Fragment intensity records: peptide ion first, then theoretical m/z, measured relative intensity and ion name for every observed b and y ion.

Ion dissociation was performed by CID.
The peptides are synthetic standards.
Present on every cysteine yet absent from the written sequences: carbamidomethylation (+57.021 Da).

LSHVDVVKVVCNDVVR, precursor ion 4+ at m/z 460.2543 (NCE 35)
[169.595, 1] = b3^2
[175.119, 6] = y1
[187.132, 4] = y3^2
[201.123, 3] = b2
[219.129, 2] = b4^2
[274.187, 64] = y2
[301.666, 4] = y5^2
[326.177, 4] = b6^2
[326.531, 4] = b9^3
[338.182, 2] = b3
[359.554, 3] = b10^3
[363.534, 2] = y9^3
[373.256, 48] = y3
[375.711, 6] = b7^2
[412.897, 18] = b11^3
[429.580, 4] = y11^3
[431.216, 4] = y7^2
[467.922, 1] = y12^3
[480.750, 6] = y8^2
[488.283, 14] = y4
[489.254, 2] = b13^3
[489.293, 100] = b9^2
[522.277, 11] = b14^3
[538.827, 27] = b10^2
[544.798, 9] = y9^2
[546.631, 2] = y14^3
[552.278, 27] = b5
[555.299, 4] = b15^3
[575.642, 10] = y15^3
[602.326, 12] = y5
[618.842, 22] = b11^2
[643.866, 3] = y11^2
[651.346, 4] = b6
[675.864, 5] = b12^2
[701.380, 2] = y12^2
[733.377, 64] = b13^2
[750.414, 8] = b7
[762.356, 3] = y6
[782.911, 1] = b14^2
[819.443, 1] = y14^2
[832.445, 1] = b15^2
[861.425, 1] = y7
[878.509, 1] = b8
[960.493, 1] = y8
[977.578, 1] = b9
[1076.646, 1] = b10

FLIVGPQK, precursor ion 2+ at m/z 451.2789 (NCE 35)
[147.113, 1] = y1
[215.126, 1] = y4^2
[261.160, 54] = b2
[264.661, 1] = y5^2
[275.171, 1] = y2
[321.203, 4] = y6^2
[372.224, 5] = y3
[374.244, 29] = b3
[377.745, 1] = y7^2
[429.246, 40] = y4
[473.312, 12] = b4
[528.314, 55] = y5
[530.334, 3] = b5
[627.386, 1] = b6
[641.398, 100] = y6
[754.482, 4] = y7
[755.445, 6] = b7

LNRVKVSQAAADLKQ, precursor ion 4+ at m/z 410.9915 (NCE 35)
[138.089, 1] = y2^2
[147.076, 2] = y1
[194.631, 1] = y3^2
[228.134, 1] = b2
[242.156, 1] = b4^2
[252.145, 2] = y4^2
[275.171, 3] = y2
[287.663, 12] = y5^2
[306.203, 1] = b5^2
[309.191, 2] = b8^3
[323.182, 5] = y6^2
[332.870, 22] = b9^3
[355.737, 1] = b6^2
[356.549, 73] = b10^3
[358.701, 1] = y7^2
[380.228, 24] = b11^3
[384.235, 1] = b3
[386.887, 1] = y11^3
[388.255, 7] = y3
[399.253, 1] = b7^2
[418.570, 1] = b12^3
[456.265, 1] = b13^3
[463.283, 13] = b8^2
[466.246, 1] = y9^2
[483.304, 1] = b4
[498.801, 100] = b9^2
[498.963, 100] = b14^3
[503.282, 24] = y4
[509.958, 1] = y14^3
[515.780, 1] = y10^2
[534.320, 46] = b10^2
[569.838, 7] = b11^2
[574.320, 48] = y5
[611.399, 1] = b5
[627.352, 4] = b12^2
[629.362, 1] = y12^2
[645.357, 3] = y6
[683.894, 3] = b13^2
[707.412, 1] = y13^2
[716.394, 1] = y7
[747.941, 1] = b14^2